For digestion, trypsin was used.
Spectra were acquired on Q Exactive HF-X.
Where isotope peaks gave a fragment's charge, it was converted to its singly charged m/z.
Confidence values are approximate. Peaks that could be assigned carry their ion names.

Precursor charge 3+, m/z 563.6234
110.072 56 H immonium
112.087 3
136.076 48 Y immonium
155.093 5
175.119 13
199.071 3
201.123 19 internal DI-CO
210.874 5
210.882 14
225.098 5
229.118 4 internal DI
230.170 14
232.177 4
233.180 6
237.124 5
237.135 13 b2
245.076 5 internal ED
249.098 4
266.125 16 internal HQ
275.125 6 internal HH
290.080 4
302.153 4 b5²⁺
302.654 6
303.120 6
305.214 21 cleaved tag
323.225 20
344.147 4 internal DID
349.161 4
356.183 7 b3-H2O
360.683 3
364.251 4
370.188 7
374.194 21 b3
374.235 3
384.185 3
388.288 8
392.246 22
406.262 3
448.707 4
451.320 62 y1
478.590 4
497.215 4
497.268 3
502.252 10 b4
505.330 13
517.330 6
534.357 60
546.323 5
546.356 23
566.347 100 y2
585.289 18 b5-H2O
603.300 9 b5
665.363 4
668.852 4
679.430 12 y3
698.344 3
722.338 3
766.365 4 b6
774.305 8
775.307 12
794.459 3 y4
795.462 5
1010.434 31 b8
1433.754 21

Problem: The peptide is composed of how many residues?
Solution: It contains 11 residues.

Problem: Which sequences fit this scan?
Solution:
1) VHHQTYEDIDK(+304.21) (firm, 99%)

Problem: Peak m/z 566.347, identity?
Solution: The peak at m/z 566.347 is assigned to y2, which represents the last 2 residues (DK), charge 1+.